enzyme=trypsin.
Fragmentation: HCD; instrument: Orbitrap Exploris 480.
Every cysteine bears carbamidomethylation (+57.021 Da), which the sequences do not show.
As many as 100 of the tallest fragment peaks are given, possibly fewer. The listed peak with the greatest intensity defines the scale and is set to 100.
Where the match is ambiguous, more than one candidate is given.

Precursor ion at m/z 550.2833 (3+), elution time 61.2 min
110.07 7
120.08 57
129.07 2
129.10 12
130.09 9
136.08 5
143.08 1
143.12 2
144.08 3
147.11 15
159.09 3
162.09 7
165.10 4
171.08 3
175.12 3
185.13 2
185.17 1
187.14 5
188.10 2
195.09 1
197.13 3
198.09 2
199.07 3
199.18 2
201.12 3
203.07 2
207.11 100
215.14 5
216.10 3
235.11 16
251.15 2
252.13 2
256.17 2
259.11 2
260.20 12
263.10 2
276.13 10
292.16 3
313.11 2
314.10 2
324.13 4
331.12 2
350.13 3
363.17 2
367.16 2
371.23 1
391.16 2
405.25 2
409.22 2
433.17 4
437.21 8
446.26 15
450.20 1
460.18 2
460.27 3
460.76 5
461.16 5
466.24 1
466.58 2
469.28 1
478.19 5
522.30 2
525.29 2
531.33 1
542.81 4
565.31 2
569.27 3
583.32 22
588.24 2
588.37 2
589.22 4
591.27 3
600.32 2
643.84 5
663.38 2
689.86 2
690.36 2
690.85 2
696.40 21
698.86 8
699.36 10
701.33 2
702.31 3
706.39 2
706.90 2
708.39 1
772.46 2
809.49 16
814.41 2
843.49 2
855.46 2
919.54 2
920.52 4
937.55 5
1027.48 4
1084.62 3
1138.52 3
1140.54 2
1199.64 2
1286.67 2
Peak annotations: 147.11 [y1], 260.20 [y2], 446.26 [y4], 583.32 [y5], 292.16 [y5²⁺], 696.40 [y6], 809.49 [y7], 405.25 [y7²⁺], 937.55 [y8], 469.28 [y8²⁺], 1084.62 [y9], 542.81 [y9²⁺], 1199.64 [y10], 600.32 [y10²⁺], 1286.67 [y11], 643.84 [y11²⁺], 235.11 [b2], 363.17 [b3], 450.20 [b4], 129.10 [y1-H2O], 130.09 [y1-NH3], 371.23 [y3-H2O], 565.31 [y5-H2O], 919.54 [y8-H2O], 920.52 [y8-NH3], 460.27 [y8-H2O²⁺], 460.76 [y8-NH3²⁺], 698.86 [y12-H2O²⁺], 699.36 [y12-NH3²⁺], 433.17 [b4-NH3], 207.11 [a2], 188.10 [int(QS-CO)], 195.09 [int(HG)], 198.09 [int(QS-H2O)], 203.07 [int(SD)], 216.10 [int(QS)], 251.15 [int(LH)], 263.10 [int(DF)], 276.13 [int(FQ)], 313.11 [int(QSD-H2O)], 324.13 [int(HGE)], 331.12 [int(QSD)], 350.13 [int(SDF)], 391.16 [int(DFQ)], 437.21 [int(LHGE)], 478.19 [int(FQSD)], 110.07 [H immonium], 120.08 [F immonium]
Peptide: SFQSDFQILHGEIK
Confidence: 0.99
PTMs: none | Elemental formula: C75H113N19O23 | Calculated mass: 1647.8257 Da | Matched intensity: 77% | Cleavages seen: 11 of 13 | Neutral mass: 1647.828 Da | Order taken from the database: S1-F2, G11-E12